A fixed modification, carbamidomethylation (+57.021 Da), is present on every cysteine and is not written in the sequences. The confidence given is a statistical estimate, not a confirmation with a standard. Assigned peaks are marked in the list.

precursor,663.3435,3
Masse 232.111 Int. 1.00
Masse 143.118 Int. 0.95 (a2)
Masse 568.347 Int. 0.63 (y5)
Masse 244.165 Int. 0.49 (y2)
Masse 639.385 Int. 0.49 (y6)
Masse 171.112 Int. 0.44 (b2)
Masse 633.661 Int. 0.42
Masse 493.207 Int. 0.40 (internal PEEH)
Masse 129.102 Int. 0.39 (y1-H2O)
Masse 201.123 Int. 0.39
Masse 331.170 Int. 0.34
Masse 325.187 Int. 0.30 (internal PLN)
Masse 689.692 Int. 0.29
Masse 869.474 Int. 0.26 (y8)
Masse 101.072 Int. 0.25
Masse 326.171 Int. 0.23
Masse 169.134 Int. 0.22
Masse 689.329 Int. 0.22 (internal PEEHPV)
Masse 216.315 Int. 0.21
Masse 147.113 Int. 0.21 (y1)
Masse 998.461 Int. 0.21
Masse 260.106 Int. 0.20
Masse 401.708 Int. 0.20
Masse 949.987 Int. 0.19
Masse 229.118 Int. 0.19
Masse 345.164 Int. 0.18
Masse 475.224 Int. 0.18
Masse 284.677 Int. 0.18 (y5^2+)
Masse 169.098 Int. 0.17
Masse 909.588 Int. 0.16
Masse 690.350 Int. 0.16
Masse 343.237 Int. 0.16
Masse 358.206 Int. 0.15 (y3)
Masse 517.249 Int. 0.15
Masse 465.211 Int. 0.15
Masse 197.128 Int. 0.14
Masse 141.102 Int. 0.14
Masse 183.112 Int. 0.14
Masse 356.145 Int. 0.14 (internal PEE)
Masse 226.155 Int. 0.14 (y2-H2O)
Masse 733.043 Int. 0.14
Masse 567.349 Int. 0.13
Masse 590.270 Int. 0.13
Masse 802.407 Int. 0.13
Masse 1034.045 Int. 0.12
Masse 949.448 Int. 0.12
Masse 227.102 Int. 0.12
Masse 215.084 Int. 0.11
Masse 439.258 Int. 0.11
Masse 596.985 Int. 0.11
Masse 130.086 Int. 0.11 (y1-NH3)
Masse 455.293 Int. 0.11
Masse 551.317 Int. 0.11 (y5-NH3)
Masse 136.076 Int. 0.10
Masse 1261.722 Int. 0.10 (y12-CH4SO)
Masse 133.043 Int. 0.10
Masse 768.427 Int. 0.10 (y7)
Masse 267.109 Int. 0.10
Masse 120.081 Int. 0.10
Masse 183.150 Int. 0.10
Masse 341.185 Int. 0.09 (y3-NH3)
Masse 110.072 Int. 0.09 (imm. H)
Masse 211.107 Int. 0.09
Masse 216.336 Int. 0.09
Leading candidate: VAPEEHPVLM(ox)TEAPLNPK - 90%
Chemical formula: C88H142N22O28S | Mass error: +0.1 ppm | Matched intensity: 43% | Cleavages seen: 8 of 17 | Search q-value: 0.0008 | From protein: Actin-2 (H312_02253, A0A059F032) | Position in protein: 96-113 | Taxon: Anncaliia algerae

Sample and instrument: In terms of species, the sample is from Anncaliia algerae. Sample details: material: purified polar tubes from germinated spores; extract: total extract: 2.5% SDS with 100 mM DTT. Protease: trypsin. Peptides were fragmented with HCD and the spectra were recorded on Q Exactive HF.